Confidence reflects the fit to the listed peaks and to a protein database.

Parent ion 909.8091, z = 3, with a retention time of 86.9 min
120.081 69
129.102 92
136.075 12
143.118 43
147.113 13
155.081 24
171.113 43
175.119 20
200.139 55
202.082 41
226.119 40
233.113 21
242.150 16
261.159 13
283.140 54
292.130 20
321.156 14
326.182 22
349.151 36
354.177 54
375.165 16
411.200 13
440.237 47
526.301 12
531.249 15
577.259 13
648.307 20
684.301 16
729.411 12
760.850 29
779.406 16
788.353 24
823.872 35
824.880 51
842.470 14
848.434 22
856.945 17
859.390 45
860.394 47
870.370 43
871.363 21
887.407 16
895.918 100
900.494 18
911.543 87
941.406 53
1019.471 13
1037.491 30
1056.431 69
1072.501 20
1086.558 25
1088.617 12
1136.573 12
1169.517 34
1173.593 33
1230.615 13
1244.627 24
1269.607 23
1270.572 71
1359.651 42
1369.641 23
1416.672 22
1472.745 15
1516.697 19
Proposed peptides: {"AVAKPFKEQVLFVTIDAGEEDHQR": "very high, 99%"}
Modifications: none; Theoretical neutral mass: 2726.4028 Da; Intensity explained: 28%; Bond coverage: 12 of 23; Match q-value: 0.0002; Protein's organism: Tenebrio molitor; Observed mass: 2726.405 Da; Stretches of unproven order: A1-V2, K4-L11, G18-E19, E20-D21, H22-Q23
Ion assignments: imm(F) = 120.081 | a(2) = 143.118 | b(2) = 171.113 | y(1) = 175.119 | b(3) = 242.150 | y(3) = 440.237 | y(5) = 684.301 | y(7) = 870.370 | y(8) = 941.406 | y(9) = 1056.431 | y(10) = 1169.517 | y(11) = 1270.572 | y(12) = 1369.641 | y(13) = 1516.697

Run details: Species: Tenebrio molitor. Recorded for this sample: material: ovary; time: 1 days post-eclosion. Proteins were proteolysed with trypsin. Spectra from Q Exactive HF, fragmentation method HCD.